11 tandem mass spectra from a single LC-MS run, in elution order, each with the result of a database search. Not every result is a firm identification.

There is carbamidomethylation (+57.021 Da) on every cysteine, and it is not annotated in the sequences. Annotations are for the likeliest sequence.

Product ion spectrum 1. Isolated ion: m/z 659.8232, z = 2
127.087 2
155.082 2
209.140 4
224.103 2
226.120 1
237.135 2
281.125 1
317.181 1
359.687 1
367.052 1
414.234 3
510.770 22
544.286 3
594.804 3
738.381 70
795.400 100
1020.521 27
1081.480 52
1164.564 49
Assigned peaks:
795.400,y9
738.381,y8
1164.564,y13
1020.521,y11
414.234,y4
155.082,b2
127.087,a2
224.103,b3-18
226.120,internal-PQ
281.125,b4-18
Peptide matches:
  GPSGPQGP[Oxidation]GGPP[Oxidation]GPK, probability 0.20
  GPSGPQGP[Oxidation]GGPPGP[Oxidation]K, probability 0.15
Localization is not certain.

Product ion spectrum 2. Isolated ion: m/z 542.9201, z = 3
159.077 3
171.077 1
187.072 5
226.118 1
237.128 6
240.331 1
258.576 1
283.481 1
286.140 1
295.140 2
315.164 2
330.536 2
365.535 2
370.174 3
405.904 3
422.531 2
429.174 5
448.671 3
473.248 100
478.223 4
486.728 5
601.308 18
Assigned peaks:
473.248,y4
601.308,y6
237.128,y4^2+
486.728,y10^2+
187.072,b2
429.174,internal-P[Oxidation]GSNG
478.223,y10-17^2+
370.174,internal-AP[Oxidation]GQ
159.077,a2
286.140,b3
171.077,internal-P[Oxidation]G
226.118,internal-GPA
Peptide matches:
  GEVGPAGSP[Oxidation]GSNGAP[Oxidation]GQR, probability 0.35

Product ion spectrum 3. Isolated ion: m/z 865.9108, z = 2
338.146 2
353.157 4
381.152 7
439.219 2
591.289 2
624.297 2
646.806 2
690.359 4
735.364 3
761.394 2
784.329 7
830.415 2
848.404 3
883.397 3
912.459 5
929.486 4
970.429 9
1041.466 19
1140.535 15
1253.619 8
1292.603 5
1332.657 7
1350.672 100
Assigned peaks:
1350.672,y12
1041.466,y9
1140.535,y10
970.429,y8
1253.619,y11
1332.657,y12-18
784.329,y6
381.152,b3
1292.603,b12
353.157,a3
690.359,b6
929.486,b9-18
735.364,y13-18^2+
883.397,y7
761.394,b7
591.289,b5
830.415,b8-18
624.297,y5
439.219,y3
646.806,b12^2+
Peptide matches:
  [Carbamyl]-EAHPLVASVCNAYEK, probability 0.85
Modified residues: carbamylation on the N-terminus
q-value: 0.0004
Residues the ladder does not order: E1-H3, N11-A12, Y13-K15

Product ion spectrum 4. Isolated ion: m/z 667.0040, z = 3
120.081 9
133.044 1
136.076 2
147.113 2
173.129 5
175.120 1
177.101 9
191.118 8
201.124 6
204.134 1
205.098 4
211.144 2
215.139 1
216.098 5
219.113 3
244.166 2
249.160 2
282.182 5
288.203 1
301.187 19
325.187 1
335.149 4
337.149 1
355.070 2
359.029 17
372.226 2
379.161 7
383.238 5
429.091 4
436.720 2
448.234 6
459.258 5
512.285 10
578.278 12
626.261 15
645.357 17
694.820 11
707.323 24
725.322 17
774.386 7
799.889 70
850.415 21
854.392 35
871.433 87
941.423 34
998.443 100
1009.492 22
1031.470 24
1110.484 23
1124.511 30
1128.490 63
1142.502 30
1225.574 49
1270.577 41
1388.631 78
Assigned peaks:
1388.631,y14
799.889,y16^2+
1225.574,y13
1124.511,y12
1009.492,y11
850.415,y17^2+
301.187,y3
645.357,y7
694.820,y14^2+
201.124,b2
173.129,a2
459.258,y5
282.182,b3-18
372.226,y4
147.113,y1
136.076,Y immonium
204.134,y2
Peptide matches:
  VTVTPIYTDGEGVSVSAPGK with a sodium ion in place of a proton (+21.982 Da) (unlocalised), probability 0.90

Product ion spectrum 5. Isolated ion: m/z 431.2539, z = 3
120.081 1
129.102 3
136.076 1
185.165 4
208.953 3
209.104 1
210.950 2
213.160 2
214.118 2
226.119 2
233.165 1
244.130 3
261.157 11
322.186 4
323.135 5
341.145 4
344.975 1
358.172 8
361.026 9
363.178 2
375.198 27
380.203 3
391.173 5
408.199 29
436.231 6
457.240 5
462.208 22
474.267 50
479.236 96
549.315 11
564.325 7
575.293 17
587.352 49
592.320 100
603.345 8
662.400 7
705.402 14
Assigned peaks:
592.320,b5
479.236,b4
474.267,y4
587.352,y5
408.199,b3
375.198,y3
462.208,b4-17
575.293,b5-17
705.402,b6
261.157,y2
358.172,y3-17
564.325,b10-18^2+
391.173,b3-17
457.240,y4-17
322.186,internal-LHA
185.165,internal-LV-28
380.203,a3
129.102,y1-18
244.130,y2-17
214.118,internal-VN
213.160,internal-LV
209.104,internal-HA
Peptide matches:
  [Carbamyl]-NLHALILVNNK, probability 0.80

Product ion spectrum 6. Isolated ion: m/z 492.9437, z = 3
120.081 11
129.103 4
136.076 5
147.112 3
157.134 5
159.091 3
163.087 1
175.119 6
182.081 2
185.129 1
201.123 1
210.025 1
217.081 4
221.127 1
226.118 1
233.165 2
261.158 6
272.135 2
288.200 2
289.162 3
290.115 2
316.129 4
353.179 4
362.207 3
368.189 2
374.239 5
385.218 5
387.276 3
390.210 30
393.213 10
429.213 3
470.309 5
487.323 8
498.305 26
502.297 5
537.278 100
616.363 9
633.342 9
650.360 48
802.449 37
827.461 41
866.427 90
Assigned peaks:
537.278,y4
650.360,y5
827.461,b8
390.210,y3
498.305,b5
120.081,b3-18^2+
261.158,internal-LF
175.119,y1
470.309,a5
385.218,b4
217.081,internal-SE
289.162,y2
362.207,internal-LFT
368.189,b4-17
233.165,internal-LF-28
272.135,y2-17
201.123,internal-LS
Peptide matches:
  KAGQLLSELFTNR, probability 0.95
Modified residues: none
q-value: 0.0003
Residues the ladder does not order: K1-Q4, L6-E8

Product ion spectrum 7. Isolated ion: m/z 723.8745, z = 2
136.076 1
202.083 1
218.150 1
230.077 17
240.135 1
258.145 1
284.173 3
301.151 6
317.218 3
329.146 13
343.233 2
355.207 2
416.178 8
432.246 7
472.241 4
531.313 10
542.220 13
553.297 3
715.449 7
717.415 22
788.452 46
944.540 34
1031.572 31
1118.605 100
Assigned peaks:
1118.605,y12
788.452,y8
944.540,y10
1031.572,y11
717.415,y7
230.077,b2
542.220,b6-18
329.146,b3
531.313,y5
416.178,b4
432.246,y4
301.151,a3
317.218,y3
218.150,y2
258.145,internal-AVS
202.083,a2
240.135,internal-AVS-18
Peptide matches:
  [Carbamyl]-DAVSSGVASVVDVAK, probability 0.85
Modified residues: carbamylation on the N-terminus
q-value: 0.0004
Residues the ladder does not order: D1-A2, G6-V7, S9-V10, A14-K15

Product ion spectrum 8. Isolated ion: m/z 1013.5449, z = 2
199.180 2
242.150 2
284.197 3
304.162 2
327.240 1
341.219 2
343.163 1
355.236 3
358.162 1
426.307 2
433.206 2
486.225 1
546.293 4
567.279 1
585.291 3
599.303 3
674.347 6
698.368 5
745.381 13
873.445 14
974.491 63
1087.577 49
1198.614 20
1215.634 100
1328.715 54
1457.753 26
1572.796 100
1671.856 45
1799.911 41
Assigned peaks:
1572.796,y13
1215.634,y10
974.491,y8
1328.715,y11
1087.577,y9
1671.856,y14
1799.911,y16
1457.753,y12
1198.614,y10-17
873.445,y7
745.381,y6
674.347,y5
698.368,b7
546.293,y4
355.236,b4
284.197,b3
341.219,internal-IGAV
433.206,y3
304.162,y2
199.180,a2
242.150,internal-IQ
343.163,internal-GAVD
358.162,internal-DQ[Deamidated]I
327.240,a4
Peptide matches:
  IIGAVDQ[Deamidated]IQLTQAQLEER, probability 0.99
Modified residues: deamidation on Q7
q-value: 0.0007
Residues the ladder does not order: E17-R18

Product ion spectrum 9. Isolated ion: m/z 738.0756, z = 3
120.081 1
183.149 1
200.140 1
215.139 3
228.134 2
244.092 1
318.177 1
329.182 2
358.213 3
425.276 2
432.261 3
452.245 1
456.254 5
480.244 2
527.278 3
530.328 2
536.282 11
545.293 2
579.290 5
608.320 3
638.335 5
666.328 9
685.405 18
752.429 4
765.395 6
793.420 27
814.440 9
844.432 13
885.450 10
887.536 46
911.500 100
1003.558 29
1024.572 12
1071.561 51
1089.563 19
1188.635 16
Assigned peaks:
911.500,y8
1071.561,b11-18
1089.563,b11
685.405,y6
1188.635,b12
1024.572,y9
536.282,b11-18^2+
885.450,b9-18
666.328,internal-PEGPVW
814.440,y7
456.254,y8^2+
608.320,b6
432.261,y3
480.244,internal-PEGPV
545.293,b11^2+
228.134,b2
200.140,a2
452.245,b9^2+
Peptide matches:
  NLSVHGPPTVSVLPEGPVWVK, probability 0.90
Modified residues: none
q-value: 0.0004
Residues the ladder does not order: N1-L2, S3-G6, P7-T9, V10-S11, G16-V18, W19-K21

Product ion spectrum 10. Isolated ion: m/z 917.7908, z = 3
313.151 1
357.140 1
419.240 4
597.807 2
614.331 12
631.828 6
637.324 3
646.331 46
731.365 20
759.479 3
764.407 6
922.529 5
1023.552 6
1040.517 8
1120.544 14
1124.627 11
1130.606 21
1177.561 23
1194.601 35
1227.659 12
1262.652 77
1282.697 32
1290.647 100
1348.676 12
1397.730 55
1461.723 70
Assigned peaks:
1290.647,b14
1262.652,a14
1461.723,y13
1397.730,y13-64
646.331,y11^2+
1194.601,y10
1177.561,b13
1130.606,y10-64
731.365,y13^2+
1120.544,b12
614.331,y11-64^2+
1227.659,y11-64
1348.676,y12
764.407,b8
419.240,y3
597.807,y10^2+
357.140,internal-P[Oxidation]GAD
Peptide matches:
  GP[Oxidation]PGRP[Oxidation]GLP[Oxidation]GADGLP[Oxidation]GPP[Oxidation]GTM[Oxidation]LMLPFR, probability 0.20
  GP[Oxidation]PGRP[Oxidation]GLP[Oxidation]GADGLP[Oxidation]GPPGTM[Oxidation]LM[Oxidation]LPFR, probability 0.15
Localization is not certain.

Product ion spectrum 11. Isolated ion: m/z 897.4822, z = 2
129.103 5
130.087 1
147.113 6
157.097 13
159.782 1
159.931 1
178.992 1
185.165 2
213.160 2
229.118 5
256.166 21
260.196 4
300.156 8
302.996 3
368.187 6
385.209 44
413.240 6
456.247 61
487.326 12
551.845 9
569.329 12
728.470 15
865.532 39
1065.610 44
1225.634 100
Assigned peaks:
1225.634,y10
456.247,b4
385.209,b3
1065.610,y9
865.532,y7
256.166,b2
728.470,y6
157.097,b1
569.329,b5
487.326,y4
300.156,internal-VEA
147.113,y1
413.240,internal-VEAL
229.118,internal-VE
129.103,a1
260.196,y2
130.087,y1-17
Peptide matches:
  [Carbamyl]-LVEALCAEHQINLIK, probability 0.90
Modified residues: carbamylation on the N-terminus
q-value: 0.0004
Residues the ladder does not order: A7-E8, Q10-I11, N12-L13

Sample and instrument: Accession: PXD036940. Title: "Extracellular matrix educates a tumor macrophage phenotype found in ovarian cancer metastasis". The material is from Homo sapiens. Sample details: clinical group: ovarian cancer metastasis; extract: ECM enrichment, urea solubilization, trypsin digest. The proteins had been digested by trypsin. The measurements were made on Q Exactive.